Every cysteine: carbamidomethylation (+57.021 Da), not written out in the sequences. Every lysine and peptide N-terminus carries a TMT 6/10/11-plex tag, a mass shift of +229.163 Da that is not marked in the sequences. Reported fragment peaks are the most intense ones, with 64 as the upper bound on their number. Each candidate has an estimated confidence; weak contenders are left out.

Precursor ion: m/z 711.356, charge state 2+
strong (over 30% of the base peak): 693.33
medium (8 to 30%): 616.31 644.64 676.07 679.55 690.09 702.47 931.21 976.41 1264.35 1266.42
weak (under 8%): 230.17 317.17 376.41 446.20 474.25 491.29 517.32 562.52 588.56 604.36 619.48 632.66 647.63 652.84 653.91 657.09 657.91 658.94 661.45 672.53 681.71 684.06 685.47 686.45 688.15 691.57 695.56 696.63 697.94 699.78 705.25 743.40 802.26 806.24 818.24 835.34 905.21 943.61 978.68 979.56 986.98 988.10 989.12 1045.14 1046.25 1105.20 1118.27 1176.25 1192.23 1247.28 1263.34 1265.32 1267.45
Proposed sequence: SEAVWENMAR, 99%
Modifications: only the fixed ones | Intensity explained: 21% | Backbone bonds with an ion: 6 of 9 | Species: Homo sapiens | Residues the ladder does not order: N7-R10
Fragment annotation: y4 491.29; y6 806.24; y8 976.41; b1 317.17; b2 446.20; b3 517.32; b4 616.31; b5 802.26; b6 931.21; y4-NH3 474.25; parent-H2O 2+ 702.47

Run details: Sample origin: Homo sapiens. For digestion, trypsin was used. For these measurements the instrument was Orbitrap Fusion and fragmentation was done by CID. Fragments were measured at unit resolution, so match them within 0.5 m/z.